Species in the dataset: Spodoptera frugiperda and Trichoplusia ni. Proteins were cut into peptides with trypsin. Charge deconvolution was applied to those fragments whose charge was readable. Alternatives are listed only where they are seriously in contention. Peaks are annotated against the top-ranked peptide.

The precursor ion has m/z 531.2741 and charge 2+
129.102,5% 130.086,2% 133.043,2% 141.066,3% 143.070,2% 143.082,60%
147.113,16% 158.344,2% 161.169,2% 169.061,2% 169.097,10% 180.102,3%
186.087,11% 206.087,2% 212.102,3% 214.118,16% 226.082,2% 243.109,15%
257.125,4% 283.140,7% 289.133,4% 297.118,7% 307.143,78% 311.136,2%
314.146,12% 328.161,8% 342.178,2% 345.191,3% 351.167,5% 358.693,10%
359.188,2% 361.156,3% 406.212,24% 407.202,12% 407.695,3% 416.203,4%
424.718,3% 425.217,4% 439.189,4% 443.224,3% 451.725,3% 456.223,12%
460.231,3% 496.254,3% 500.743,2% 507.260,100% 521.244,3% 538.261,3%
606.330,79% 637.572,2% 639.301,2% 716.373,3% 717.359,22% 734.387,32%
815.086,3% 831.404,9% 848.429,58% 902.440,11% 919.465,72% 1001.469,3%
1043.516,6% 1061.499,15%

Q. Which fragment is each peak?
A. [(129.102, "y1-H2O"), (130.086, "y1-NH3"), (133.043, "imm C(cam)"), (143.082, "b2"), (147.113, "y1"), (186.087, "internal AN"), (214.118, "b3"), (243.109, "internal NQ"), (257.125, "internal AAN"), (289.133, "y2-H2O"), (307.143, "y2"), (311.136, "b4-NH3"), (314.146, "internal ANQ"), (328.161, "b4"), (342.178, "internal NQV"), (358.693, "y6-H2O++"), (361.156, "internal TVC[Carbamidomethyl]"), (406.212, "y3"), (416.203, "y7-NH3++"), (424.718, "y7++"), (439.189, "b5-NH3"), (443.224, "internal NQVT"), (451.725, "y8-NH3++"), (456.223, "b5"), (507.260, "y4"), (538.261, "b6-NH3"), (606.330, "y5"), (716.373, "y6-H2O"), (717.359, "y6-NH3"), (734.387, "y6"), (831.404, "y7-NH3"), (848.429, "y7"), (902.440, "y8-NH3"), (919.465, "y8")]

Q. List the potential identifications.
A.
  AAANQVTVC[Carbamidomethyl]K: confident, 99%

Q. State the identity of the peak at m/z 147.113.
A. That peak, m/z 147.113, is y1: the last residue (K), charge 1+.

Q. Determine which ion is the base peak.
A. Identity of m/z 507.260: y4 - the last 4 residues (TVCK), charge 1+.

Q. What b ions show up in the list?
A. b2, b3, b4 and b5.

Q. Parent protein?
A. peptidylprolyl isomerase (LOC113493388, A0A7E5VFS7, Trichoplusia ni), residues 384 to 393.